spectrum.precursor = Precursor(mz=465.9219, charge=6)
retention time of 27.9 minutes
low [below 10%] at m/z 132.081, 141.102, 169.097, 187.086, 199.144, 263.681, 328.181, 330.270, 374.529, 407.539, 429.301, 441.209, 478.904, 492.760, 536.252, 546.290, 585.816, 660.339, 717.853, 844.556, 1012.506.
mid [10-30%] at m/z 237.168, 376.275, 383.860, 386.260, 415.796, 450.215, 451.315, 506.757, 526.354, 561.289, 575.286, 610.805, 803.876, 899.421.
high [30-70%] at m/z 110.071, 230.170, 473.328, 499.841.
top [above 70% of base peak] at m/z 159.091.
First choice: (tmt)-GVC(cam)HTDLHAVDGDWPAK(tmt)PK(tmt) [99%]
Chemical formula: C116[13C]12H199N30[15N]3O34S
Error: -0.5 ppm
Precursor neutral mass: 2789.488 Da
Peptide ends: one end was not made by the enzyme
Peak identities: y1 376.275 | y2 473.328 | y2(2+) 237.168 | y3(2+) 415.796 | y4(2+) 451.315 | y5(2+) 499.841 | b2 386.260 | b3 546.290 | b6 899.421 | b6(2+) 450.215 | b7 1012.506 | b7(2+) 506.757 | b8(2+) 575.286 | b8(3+) 383.860 | b9(2+) 610.805 | b9(3+) 407.539 | b10(2+) 660.339 | b11(2+) 717.853 | b11(3+) 478.904 | b13(2+) 803.876 | b13(3+) 536.252 | b6-H2O(2+) 441.209 | PA-CO internal 141.102 | PA internal 169.097 | AK(tmt) internal 429.301 | PAK(tmt) internal 526.354 | imm(H) 110.071 | imm(W) 159.091 | whole tag 230.170

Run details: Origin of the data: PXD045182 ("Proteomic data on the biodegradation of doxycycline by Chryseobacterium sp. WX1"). Species: Chryseobacterium sp. P567. Recorded for this sample: strain: WX1; material: cells; time: 24 h; medium: doxycycline degradation medium. Enzyme used for proteolysis: trypsin. Instrument: Orbitrap Exploris 480 (fragmentation by HCD).